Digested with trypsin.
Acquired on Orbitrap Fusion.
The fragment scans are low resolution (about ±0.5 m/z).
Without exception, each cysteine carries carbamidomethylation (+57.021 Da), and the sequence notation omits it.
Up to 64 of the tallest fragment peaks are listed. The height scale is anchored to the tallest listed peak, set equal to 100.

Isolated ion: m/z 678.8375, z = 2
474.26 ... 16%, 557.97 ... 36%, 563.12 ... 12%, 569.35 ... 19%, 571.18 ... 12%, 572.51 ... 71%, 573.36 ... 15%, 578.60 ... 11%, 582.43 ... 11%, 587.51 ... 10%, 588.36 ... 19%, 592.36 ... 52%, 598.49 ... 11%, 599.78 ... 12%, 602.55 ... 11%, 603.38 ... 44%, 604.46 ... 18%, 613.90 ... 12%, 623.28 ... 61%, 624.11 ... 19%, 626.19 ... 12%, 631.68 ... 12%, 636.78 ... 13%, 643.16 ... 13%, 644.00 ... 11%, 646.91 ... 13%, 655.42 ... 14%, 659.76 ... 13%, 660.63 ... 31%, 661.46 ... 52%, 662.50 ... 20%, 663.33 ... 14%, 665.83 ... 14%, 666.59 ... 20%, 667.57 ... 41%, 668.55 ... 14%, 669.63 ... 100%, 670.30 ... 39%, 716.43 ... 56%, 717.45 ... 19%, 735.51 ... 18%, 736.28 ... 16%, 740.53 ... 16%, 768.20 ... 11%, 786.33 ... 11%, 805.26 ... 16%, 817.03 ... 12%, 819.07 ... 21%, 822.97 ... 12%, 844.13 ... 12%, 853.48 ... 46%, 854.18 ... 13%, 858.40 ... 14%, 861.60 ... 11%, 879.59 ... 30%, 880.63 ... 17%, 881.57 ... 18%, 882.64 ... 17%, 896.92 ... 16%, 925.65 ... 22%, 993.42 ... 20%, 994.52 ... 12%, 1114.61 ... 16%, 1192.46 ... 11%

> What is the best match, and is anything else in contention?
EAYNYIEDIVK
Estimated confidence: 99%

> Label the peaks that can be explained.
- y4, 474.26
- y5, 603.38
- y5 iso1, 604.46
- b5-H2O, 623.28
- b5-H2O iso1, 624.11
- p-H2O 2+, 669.63
- y6, 716.43
- y6 iso1, 717.45
- y7, 879.59
- y7 iso1, 880.63
- y8, 993.42
- y8 iso1, 994.52

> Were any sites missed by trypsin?
It has none.